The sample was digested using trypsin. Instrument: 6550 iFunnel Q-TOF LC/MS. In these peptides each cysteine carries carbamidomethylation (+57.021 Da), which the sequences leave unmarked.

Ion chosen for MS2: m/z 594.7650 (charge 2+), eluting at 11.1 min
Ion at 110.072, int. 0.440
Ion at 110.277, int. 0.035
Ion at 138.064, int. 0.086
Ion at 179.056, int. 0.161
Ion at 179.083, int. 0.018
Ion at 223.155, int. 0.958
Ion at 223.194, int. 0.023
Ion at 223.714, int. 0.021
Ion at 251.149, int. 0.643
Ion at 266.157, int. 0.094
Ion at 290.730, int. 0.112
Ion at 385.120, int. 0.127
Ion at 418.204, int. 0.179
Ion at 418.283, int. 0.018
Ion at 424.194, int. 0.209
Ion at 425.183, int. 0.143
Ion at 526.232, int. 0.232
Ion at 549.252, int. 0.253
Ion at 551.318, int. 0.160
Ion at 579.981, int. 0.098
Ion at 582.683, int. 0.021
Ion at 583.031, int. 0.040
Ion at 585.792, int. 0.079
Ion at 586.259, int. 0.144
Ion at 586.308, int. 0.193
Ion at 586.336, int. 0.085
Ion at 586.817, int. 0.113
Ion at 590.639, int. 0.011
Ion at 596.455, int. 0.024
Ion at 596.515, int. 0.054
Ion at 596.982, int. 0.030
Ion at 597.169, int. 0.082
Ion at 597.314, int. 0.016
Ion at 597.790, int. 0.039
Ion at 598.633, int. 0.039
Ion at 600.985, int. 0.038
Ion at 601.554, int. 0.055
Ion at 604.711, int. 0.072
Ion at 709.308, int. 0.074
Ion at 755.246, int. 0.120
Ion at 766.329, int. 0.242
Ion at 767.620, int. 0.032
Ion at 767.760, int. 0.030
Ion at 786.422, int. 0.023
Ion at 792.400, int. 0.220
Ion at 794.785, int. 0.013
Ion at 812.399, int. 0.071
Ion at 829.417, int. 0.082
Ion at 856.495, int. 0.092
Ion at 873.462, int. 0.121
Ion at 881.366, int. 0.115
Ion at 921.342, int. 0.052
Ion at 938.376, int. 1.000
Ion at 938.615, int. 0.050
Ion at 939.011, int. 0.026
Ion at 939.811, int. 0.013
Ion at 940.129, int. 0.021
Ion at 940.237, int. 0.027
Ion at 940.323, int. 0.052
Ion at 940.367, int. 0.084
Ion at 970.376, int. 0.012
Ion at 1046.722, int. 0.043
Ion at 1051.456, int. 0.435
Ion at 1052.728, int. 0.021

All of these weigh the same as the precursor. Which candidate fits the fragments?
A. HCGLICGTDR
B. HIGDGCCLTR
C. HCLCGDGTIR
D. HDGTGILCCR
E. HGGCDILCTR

HIGDGCCLTR (B). Per candidate, the matched b and y ions number 2 for A, 6 for B, 2 for C, 2 for D and 2 for E.

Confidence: 99%
What each peak is:
| m/z | ion |
|---|---|
| 709.308 | y5 |
| 766.329 | y6 |
| 938.376 | y8 |
| 1051.456 | y9 |
| 526.232 | y9++ |
| 251.149 | b2 |
| 921.342 | y8-NH3 |
| 223.155 | a2 |
| 110.072 | immonium H |